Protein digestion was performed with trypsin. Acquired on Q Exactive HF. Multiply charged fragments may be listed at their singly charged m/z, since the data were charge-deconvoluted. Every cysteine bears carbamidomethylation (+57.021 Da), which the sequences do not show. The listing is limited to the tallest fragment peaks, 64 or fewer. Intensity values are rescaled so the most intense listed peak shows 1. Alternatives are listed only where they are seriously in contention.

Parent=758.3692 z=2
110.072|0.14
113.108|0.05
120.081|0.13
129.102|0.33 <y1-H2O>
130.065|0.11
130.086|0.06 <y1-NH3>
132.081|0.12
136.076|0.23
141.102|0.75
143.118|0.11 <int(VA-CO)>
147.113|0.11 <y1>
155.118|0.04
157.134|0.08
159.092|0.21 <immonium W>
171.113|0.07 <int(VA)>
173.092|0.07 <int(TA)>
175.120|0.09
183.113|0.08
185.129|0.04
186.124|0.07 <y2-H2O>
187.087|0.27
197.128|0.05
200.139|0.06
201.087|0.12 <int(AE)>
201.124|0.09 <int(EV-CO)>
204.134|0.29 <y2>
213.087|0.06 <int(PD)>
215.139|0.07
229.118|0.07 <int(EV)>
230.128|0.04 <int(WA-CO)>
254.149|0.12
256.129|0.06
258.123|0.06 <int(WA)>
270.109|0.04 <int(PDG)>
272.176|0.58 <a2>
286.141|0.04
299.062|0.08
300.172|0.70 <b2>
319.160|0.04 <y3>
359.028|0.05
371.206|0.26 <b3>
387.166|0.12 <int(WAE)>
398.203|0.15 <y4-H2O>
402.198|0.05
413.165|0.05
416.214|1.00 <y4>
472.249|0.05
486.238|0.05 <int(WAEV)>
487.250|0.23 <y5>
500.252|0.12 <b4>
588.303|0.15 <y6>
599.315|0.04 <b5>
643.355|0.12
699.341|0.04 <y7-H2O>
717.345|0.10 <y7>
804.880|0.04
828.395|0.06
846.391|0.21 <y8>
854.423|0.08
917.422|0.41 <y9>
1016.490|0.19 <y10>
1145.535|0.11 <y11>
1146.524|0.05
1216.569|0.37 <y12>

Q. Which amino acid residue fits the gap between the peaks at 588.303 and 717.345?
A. The residue mass of glutamate (E) is 129.043, which matches the gap of 129.042.

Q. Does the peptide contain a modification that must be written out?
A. Modifications to report: none.

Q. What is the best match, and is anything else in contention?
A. {"LWAEVAEETAPDGK": 0.99}

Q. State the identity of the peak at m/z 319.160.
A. mz=319.160; ion=y3; description=the last 3 residues (DGK), charge 1+

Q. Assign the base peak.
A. That peak, m/z 416.214, is y4: the last 4 residues (PDGK), charge 1+.

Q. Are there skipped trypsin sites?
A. None were missed.

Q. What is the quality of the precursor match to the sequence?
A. With a calculated m/z of 758.3699, the error comes to -1.0 ppm.